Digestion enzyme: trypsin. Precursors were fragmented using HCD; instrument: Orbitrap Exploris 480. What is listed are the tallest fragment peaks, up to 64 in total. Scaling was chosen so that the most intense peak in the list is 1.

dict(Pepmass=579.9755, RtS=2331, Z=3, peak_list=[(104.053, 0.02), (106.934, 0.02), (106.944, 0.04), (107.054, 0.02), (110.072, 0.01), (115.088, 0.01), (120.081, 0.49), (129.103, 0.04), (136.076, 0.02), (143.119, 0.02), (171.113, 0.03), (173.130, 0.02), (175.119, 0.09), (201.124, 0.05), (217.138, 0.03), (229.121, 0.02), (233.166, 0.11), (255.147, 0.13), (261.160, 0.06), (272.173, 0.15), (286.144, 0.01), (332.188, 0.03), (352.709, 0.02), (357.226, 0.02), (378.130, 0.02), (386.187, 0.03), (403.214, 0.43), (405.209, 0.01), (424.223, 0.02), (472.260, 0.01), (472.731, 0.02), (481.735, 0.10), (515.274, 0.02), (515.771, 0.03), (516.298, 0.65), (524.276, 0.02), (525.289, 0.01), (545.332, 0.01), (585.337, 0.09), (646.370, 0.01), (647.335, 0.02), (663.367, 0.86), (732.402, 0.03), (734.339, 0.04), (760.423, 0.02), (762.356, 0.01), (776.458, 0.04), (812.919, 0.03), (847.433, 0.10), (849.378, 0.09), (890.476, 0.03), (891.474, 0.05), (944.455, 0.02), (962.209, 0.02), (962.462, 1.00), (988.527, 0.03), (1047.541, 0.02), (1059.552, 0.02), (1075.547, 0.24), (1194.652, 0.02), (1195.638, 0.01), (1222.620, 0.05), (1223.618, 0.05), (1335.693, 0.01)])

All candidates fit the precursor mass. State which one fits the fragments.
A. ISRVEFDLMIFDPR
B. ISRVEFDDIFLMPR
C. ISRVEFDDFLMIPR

Candidate B.

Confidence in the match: 99%
Assigned peaks: 104.053 = Imm-M; 120.081 = Imm-F; 173.130 = a2; 175.119 = y1; 201.124 = b2; 229.121 = internal VE; 233.166 = internal IF-CO; 255.147 = y2-NH3; 261.160 = internal IF; 272.173 = y2; 332.188 = y5++; 357.226 = b3; 378.130 = internal FDD; 386.187 = y3-NH3; 403.214 = y3; 424.223 = b7++; 472.731 = b8-H2O++; 481.735 = b8++; 516.298 = y4; 585.337 = b5; 663.367 = y5; 732.402 = b6; 776.458 = y6; 812.919 = y13++; 847.433 = b7; 891.474 = y7; 944.455 = b8-H2O; 962.462 = b8; 1075.547 = b9; 1222.620 = b10; 1223.618 = b10 M+1; 1335.693 = b11